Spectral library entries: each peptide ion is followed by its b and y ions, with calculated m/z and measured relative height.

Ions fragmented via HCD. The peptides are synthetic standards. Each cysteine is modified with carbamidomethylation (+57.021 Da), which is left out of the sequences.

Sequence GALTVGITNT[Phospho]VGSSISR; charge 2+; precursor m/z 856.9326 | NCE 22
175.12 13 y1
242.15 8 b3
262.15 13 y2
343.20 20 b4
442.27 22 b5
462.27 11 y4
499.29 12 b6
606.32 65 y6
612.37 26 b7
685.84 31 y13^2+
705.39 11 y7
736.36 48 y14^2+
1000.45 26 y9
1101.49 88 y10
1107.54 14 b11
1214.58 23 y11
1271.60 100 y12
1370.67 15 y13

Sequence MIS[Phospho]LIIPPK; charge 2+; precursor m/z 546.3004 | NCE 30
147.11 6 y1
244.17 21 y2
245.13 10 b2
341.22 100 y3
412.13 6 b3
424.24 6 y7^2+
454.30 13 y4
525.21 4 b4
567.39 4 y5
638.30 9 b5
680.47 4 y6
847.47 27 y7

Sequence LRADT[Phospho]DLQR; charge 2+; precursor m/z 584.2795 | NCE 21
175.12 34 y1
270.19 16 b2
303.18 18 y2
341.23 10 b3
416.26 75 y3
456.26 47 b4
531.29 100 y4
637.27 24 b5
712.30 25 y5
752.30 67 b6
865.38 23 b7
898.37 25 y7
993.44 31 b8

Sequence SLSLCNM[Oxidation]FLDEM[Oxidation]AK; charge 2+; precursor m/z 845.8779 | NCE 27
147.11 16 y1
201.12 70 b2
218.15 28 y2
288.16 74 b3
365.19 33 y3
401.24 10 b4
494.23 42 y4
508.73 3 y8^2+
561.27 7 b5
565.75 3 y9^2+
609.25 98 y5
645.76 89 y10^2+
675.31 5 b6
702.30 56 y11^2+
722.34 57 y6
745.82 56 y12^2+
802.36 7 y13^2+
822.35 10 b7
869.41 79 y7
969.42 4 b8
1016.44 40 y8
1082.50 5 b9
1130.49 88 y9
1197.53 5 b10
1290.52 100 y10
1326.57 2 b11
1403.60 16 y11
1473.61 3 b12
1490.63 25 y12

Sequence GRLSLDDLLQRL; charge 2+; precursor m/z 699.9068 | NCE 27
132.10 3 y1
214.13 18 b2
288.20 9 y2
327.21 6 b3
416.26 9 y3
527.33 6 b5
529.35 9 y4
634.36 53 b11^2+
642.36 65 b6
642.43 91 y5
757.38 100 b7
870.47 18 b8
872.48 18 y7
983.55 18 b9
985.57 9 y8
1111.61 9 b10
1185.68 24 y10

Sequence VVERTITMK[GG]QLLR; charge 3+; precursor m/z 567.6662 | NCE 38
175.12 71 y1
199.14 11 b2
288.20 23 y2
401.29 35 y3
484.29 11 b4
529.35 71 y4
585.34 17 b5
687.41 18 y10^2+
698.42 20 b6
751.93 100 y11^2+
771.48 49 y5
799.47 22 b7
801.46 88 y12^2+
902.52 37 y6
930.51 17 b8
1003.57 20 y7

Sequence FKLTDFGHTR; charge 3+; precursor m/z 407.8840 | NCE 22
175.12 2 y1
207.12 8 y3^2+
235.63 4 y4^2+
276.17 20 b2
309.16 40 y5^2+
366.67 7 y6^2+
389.25 4 b3
413.23 6 y3
417.20 26 y7^2+
470.25 15 y4
473.74 100 y8^2+
537.79 25 y9^2+
605.33 14 b5
617.32 7 y5
732.34 12 y6
833.39 6 y7

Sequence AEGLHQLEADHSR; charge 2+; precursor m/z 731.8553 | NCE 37
175.12 22 y1
201.09 18 b2
258.11 49 b3
262.15 9 y2
371.19 3 b4
399.21 100 y3
414.20 3 y7^2+
508.25 24 b5
514.24 8 y4
546.76 28 y9^2+
585.27 27 y5
601.28 2 b11^2+
631.82 4 y11^2+
636.31 16 b6
714.32 31 y6
749.39 5 b7
827.40 62 y7
878.44 5 b8
955.46 52 y8
1064.50 4 b10
1092.52 30 y9
1262.62 4 y11

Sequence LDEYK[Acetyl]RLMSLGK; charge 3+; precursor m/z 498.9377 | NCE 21
204.13 1 y2
229.12 19 b2
358.16 3 b3
402.74 4 y7^2+
404.25 4 y4
424.22 1 b6^2+
480.76 2 b7^2+
487.79 7 y8^2+
535.29 2 y5
546.28 1 b8^2+
569.33 21 y9^2+
633.85 85 y10^2+
691.36 100 y11^2+